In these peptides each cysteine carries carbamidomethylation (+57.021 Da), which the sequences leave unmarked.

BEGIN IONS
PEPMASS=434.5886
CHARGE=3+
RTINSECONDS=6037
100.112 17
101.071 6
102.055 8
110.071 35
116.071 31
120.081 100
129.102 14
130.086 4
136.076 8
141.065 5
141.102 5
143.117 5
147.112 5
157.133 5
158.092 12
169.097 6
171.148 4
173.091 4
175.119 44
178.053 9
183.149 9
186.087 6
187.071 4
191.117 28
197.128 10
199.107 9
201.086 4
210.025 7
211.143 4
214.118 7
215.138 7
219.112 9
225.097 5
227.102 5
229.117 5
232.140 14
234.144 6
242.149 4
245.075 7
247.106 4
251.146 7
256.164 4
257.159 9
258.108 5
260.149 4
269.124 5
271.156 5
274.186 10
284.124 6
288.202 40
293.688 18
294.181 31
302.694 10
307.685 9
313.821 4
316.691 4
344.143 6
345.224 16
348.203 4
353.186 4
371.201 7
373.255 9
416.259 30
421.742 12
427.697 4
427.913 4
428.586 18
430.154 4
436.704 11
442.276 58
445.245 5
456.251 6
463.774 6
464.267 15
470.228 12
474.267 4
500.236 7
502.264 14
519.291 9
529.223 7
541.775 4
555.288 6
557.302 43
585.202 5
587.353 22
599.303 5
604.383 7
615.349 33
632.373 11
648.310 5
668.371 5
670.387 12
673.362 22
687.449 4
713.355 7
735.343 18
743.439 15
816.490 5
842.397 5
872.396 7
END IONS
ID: [Acetyl]-MAALKLLSSGLR (fairly high)
Modified residues: acetylation on the N-terminus | Formula: C57H104N16O16S | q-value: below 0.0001 | Neutral mass: 1300.744 Da | Residues whose order the peaks leave open: M1-K5
Ion assignments: 158.092: y(1)-NH3, 175.119: y(1), 251.146: y(5)-H2O++, 256.164: internal AAL, 260.149: y(5)++, 288.202: y(2), 307.685: y(6)-H2O++, 316.691: y(6)++, 345.224: y(3), 428.586: parent-H2O+++, 502.264: y(5)-NH3, 519.291: y(5), 557.302: b(5), 615.349: y(6)-NH3, 632.373: y(6), 670.387: b(6)

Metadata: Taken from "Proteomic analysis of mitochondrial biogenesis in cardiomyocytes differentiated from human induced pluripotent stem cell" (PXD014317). Species in the dataset: Homo sapiens and Mus musculus. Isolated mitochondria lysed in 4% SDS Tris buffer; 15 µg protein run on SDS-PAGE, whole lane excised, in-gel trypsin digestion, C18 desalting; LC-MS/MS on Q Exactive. Conditions of this sample: material: heart; time: adult (90 days); extract: mitochondria-enriched protein extract. The digest was prepared with trypsin. Instrument | Q Exactive.